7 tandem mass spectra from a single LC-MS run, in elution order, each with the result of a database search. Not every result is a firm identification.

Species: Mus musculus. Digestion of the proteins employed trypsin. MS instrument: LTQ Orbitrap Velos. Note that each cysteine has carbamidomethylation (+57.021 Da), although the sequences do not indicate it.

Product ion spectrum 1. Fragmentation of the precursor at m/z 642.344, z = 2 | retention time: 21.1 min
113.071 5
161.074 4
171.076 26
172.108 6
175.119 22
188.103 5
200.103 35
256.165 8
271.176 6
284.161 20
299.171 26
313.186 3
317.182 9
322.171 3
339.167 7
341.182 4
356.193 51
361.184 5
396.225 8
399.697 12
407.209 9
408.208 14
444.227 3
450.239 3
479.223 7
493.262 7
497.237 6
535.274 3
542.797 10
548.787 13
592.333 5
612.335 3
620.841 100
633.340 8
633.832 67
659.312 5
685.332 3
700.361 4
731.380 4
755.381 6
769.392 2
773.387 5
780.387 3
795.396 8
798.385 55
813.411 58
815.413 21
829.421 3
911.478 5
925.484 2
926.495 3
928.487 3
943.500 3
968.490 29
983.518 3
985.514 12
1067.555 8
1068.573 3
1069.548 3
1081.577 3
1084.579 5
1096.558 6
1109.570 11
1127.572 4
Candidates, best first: {"NIAGLNPKDWR": "moderate"}
Peak annotations:
ion	m/z
y1+	175.12
y6+	815.41
y6++	408.21
y7+	928.49
y8+	985.51
y8++	493.26
b3+	299.17
b4+	356.19
b10+	1109.57
y6-NH3+	798.39
y6-NH3++	399.70
y7-NH3+	911.48
y8-NH3+	968.49
b4-NH3+	339.17
b8-NH3++	396.23
a3+	271.18
a10+	1081.58
precursor-H2O++	633.34
precursor-NH3++	633.83
PKD internal	341.18

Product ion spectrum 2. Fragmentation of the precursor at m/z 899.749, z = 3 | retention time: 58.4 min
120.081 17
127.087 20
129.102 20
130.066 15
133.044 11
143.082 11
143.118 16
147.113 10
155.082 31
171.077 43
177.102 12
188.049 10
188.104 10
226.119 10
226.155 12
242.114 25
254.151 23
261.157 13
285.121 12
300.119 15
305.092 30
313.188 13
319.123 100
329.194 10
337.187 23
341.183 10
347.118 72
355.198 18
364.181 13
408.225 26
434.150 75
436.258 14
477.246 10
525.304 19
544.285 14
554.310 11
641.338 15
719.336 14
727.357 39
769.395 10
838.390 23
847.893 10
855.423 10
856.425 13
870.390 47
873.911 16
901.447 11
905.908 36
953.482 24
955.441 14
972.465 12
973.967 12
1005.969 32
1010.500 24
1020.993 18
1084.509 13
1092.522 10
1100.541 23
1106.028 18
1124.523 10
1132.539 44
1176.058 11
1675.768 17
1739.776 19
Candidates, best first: {"CWSPGVTVAPEM[+15.9949]CPIRSTEDFNK": "strong"}
Peak annotations:
ion	m/z
y1+	147.11
y2+	261.16
y3+	408.23
y14+	1739.78
y14++	870.39
y15++	905.91
y16++	955.44
y17++	1005.97
y20++	1132.54
y21++	1176.06
b2+	347.12
b3+	434.15
y1-H2O+	129.10
y14-CH4SO+	1675.77
y14-CH4SO++	838.39
y15-CH4SO++	873.91
y17-CH4SO++	973.97
y20-CH4SO++	1100.54
a1+	133.04
a2+	319.12
PG-CO internal	127.09
PG internal	155.08
SPG internal	242.11
PGV internal	254.15
SPGV internal	341.18
PGVT internal	355.20
PGVTVA internal	525.30
F immonium	120.08

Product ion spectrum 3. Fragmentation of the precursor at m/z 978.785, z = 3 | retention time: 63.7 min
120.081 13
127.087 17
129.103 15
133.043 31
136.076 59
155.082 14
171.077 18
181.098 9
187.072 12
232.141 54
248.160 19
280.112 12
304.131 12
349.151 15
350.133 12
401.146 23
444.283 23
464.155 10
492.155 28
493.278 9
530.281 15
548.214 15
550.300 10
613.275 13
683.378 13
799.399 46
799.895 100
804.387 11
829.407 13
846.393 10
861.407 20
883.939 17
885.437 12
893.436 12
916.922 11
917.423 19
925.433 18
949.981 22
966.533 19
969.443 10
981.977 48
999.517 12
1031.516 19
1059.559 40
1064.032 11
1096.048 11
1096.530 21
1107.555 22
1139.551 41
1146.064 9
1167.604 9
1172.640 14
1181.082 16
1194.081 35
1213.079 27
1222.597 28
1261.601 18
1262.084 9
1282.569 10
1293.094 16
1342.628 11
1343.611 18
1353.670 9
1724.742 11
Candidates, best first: {"EGYCFSEVLQNM[+15.9949]CQIGSSNRNPVTK": "strong"}
Peak annotations:
ion	m/z
y2+	248.16
y4+	444.28
y10+	1059.56
y10++	530.28
y11+	1172.64
y14++	804.39
y15++	861.41
y16++	925.43
y17++	981.98
y18++	1031.52
y19++	1096.05
y20++	1139.55
y21++	1213.08
y22++	1293.09
b2+	187.07
b3+	350.13
y1-H2O+	129.10
y15-CH4SO++	829.41
y16-CH4SO++	893.44
y16-NH3++	916.92
y17-CH4SO++	949.98
y18-CH4SO++	999.52
y19-CH4SO++	1064.03
y20-CH4SO++	1107.56
y21-CH4SO++	1181.08
b4-H2O+	492.16
F immonium	120.08
C(cam) immonium	133.04
Y immonium	136.08
y16-NH3++ iso1	917.42

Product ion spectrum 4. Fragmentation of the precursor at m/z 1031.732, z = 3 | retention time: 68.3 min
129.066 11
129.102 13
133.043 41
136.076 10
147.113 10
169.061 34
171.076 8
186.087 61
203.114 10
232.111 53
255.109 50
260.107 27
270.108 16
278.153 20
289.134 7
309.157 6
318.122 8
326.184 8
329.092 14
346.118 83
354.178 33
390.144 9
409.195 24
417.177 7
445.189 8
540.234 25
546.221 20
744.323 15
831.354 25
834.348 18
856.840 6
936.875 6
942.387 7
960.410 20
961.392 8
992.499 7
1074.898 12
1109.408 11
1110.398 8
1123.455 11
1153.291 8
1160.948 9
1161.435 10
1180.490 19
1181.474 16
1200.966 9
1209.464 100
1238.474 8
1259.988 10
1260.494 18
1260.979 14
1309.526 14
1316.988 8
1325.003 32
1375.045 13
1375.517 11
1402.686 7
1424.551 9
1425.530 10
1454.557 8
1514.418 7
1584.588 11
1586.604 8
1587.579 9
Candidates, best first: {"GQCVNTP[+15.9949]GDFECKCDEGYESGFMMMK": "very strong"}
Peak annotations:
ion	m/z
y1+	147.11
y2+	278.15
y3+	409.20
y4+	540.23
y6+	744.32
y7+	831.35
y8+	960.41
y9+	1123.46
y10+	1180.49
y11+	1309.53
y12+	1424.55
y13+	1584.59
y14++	856.84
y17++	1074.90
y19++	1160.95
y22++	1325.00
y24++	1454.56
b2+	186.09
b3+	346.12
b4+	445.19
y1-H2O+	129.10
y8-H2O+	942.39
b2-NH3+	169.06
b3-NH3+	329.09
a3+	318.12
P[+15.9949]G internal	171.08
CV-CO internal	232.11
CV internal	260.11
CK internal	289.13
C(cam) immonium	133.04
Y immonium	136.08

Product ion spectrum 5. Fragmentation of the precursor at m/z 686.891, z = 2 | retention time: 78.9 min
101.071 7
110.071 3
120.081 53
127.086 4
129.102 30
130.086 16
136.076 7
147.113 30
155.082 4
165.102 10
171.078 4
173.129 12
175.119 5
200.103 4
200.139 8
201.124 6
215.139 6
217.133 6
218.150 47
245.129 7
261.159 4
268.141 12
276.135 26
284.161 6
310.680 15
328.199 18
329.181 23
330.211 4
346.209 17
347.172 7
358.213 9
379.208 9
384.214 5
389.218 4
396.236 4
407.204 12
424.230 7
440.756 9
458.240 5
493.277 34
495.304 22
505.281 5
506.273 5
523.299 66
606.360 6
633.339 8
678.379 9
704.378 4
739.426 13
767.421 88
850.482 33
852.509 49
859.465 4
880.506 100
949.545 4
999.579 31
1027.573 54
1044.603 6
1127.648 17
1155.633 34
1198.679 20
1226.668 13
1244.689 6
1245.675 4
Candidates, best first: {"[-17.0265]-QRGVVPFIFQAK": "very strong"}
Peak annotations:
ion	m/z
y1+	147.11
y2+	218.15
y3+	346.21
y4+	493.28
y5+	606.36
y7+	850.48
y8+	949.55
b2+	268.14
b4+	424.23
b5+	523.30
b6++	310.68
b7+	767.42
b7++	384.21
b8+	880.51
b8++	440.76
b9+	1027.57
b10+	1155.63
b11+	1226.67
y1-H2O+	129.10
y1-NH3+	130.09
y2-H2O+	200.14
y2-NH3+	201.12
y3-H2O+	328.20
y3-NH3+	329.18
b4-NH3+	407.20
b5-NH3+	506.27
a4+	396.24
a5+	495.30
a7+	739.43
a8+	852.51
a9+	999.58
a11+	1198.68
precursor-NH3++	678.38
QA internal	200.10
PF-CO internal	217.13
PF internal	245.13
FI internal	261.16
FQ internal	276.14
FQA internal	347.17
PFI internal	358.21
IFQ internal	389.22
PFIF internal	505.28
PFIFQ internal	633.34
PFIFQA internal	704.38
Q immonium	101.07
F immonium	120.08

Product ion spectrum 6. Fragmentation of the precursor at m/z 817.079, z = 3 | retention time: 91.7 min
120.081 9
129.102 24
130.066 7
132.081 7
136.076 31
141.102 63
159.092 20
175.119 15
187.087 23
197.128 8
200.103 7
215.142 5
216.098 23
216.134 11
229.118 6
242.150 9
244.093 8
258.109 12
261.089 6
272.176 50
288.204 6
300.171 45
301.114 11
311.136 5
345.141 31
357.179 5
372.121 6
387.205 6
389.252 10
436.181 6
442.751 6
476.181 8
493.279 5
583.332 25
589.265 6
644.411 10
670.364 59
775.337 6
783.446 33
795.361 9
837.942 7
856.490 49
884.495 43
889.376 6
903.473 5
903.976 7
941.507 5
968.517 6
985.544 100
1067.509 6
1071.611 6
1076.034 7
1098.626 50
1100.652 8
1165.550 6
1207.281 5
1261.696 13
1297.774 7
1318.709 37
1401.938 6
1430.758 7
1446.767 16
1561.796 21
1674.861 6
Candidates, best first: {"LWSQEMLDQGYITTLSGHTLR": "very strong"}
Peak annotations:
ion	m/z
y1+	175.12
y2+	288.20
y3+	389.25
y5+	583.33
y6+	670.36
y7+	783.45
y8+	884.50
y8++	442.75
y9+	985.54
y9++	493.28
y10+	1098.63
y11+	1261.70
y12+	1318.71
y13+	1446.77
y14+	1561.80
y15+	1674.86
y15++	837.94
y16++	903.47
b2+	300.17
b3+	387.21
b6+	775.34
y9-NH3+	968.52
a2+	272.18
SQ internal	216.10
LD internal	229.12
DQ internal	244.09
QE internal	258.11
EM internal	261.09
DQG internal	301.11
SQE internal	345.14
LDQ internal	357.18
SQEM internal	476.18
Y immonium	136.08
W immonium	159.09
y16++ iso1	903.98

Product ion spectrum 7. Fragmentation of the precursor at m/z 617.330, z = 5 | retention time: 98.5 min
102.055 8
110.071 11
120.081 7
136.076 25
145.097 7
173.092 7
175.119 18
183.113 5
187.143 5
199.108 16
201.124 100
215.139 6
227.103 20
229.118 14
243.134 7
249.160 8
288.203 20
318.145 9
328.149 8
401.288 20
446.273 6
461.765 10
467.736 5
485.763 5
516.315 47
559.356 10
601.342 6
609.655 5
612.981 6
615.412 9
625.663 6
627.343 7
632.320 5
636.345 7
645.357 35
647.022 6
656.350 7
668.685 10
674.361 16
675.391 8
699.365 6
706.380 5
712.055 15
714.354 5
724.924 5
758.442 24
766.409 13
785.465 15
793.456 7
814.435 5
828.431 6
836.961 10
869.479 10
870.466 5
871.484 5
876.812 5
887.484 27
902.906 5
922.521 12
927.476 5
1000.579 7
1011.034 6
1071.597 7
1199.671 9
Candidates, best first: {"DLPETLDELHLDHNKIQAIELEDLLR": "moderate", "DLPETLNELHLDHNKIQAIELEDLLR via the M+1 peak": "very weak"}
More than one sequence is compatible with the scan.
Peak annotations (top candidate):
ion	m/z
y1+	175.12
y2+	288.20
y3+	401.29
y4+	516.32
y5+	645.36
y6+	758.44
y7+	887.48
y9+	1071.60
y10+	1199.67
y22+++	876.81
b2+	229.12
y5-H2O+	627.34
y7-H2O+	869.48
y7-NH3+	870.47
a2+	201.12
TL-CO internal	187.14
PE-CO internal	199.11
TL internal	215.14
PE internal	227.10
EL internal	243.13
PET internal	328.15
E immonium	102.06
H immonium	110.07